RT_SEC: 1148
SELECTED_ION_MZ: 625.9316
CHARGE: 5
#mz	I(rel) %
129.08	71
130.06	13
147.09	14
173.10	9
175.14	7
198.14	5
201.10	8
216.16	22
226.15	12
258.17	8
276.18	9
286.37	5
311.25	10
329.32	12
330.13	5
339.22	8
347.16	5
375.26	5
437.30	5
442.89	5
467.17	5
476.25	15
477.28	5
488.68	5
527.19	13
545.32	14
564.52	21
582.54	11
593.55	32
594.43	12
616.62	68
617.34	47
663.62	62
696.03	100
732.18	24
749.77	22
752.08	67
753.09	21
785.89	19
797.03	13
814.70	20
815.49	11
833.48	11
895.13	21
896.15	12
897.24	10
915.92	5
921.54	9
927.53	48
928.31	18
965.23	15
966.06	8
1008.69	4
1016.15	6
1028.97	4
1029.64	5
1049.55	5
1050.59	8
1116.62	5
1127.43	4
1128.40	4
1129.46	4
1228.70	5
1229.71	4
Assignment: MSKPGAISTPVKHVDDHPPKAVEEVTVEK
Estimated probability: 99%
Mods: none
Molecular formula: C137H225N37O44S
Calculated monoisotopic mass: 3124.6227 Da
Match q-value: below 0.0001
Order not shown by the fragments: M1-K3, G5-I7, S8-T9, P10-V11, H13-H17, P19-V22, E23-V25
What each peak is:
129.08 y1-H2O
147.09 y1
201.10 b2-H2O
258.17 y2-H2O
276.18 y2
347.16 b3
375.26 y3
437.30 b9^2
476.25 y4
477.28 y4 M+1
663.62 y12^2
732.18 y13^2 or b21^3
752.08 y20^3
814.70 y22^3
833.48 y7
895.13 y25^3
927.53 y26^3
965.23 y17^2
1028.97 y18^2
1127.43 y20^2
1228.70 y11
1229.71 y11 M+1

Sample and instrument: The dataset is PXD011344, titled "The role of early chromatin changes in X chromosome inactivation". Source organism: Mus musculus. Conditions of this sample: strain: TX1072 female embryonic stem cell line or derived clone; material: embryonic stem cell nuclear extract; extract: anti-FLAG immunoprecipitation, on-bead digest. Proteolysis: trypsin. Spectra from Orbitrap Fusion, fragmentation method HCD. MS2 resolution: low (0.5 m/z tolerance).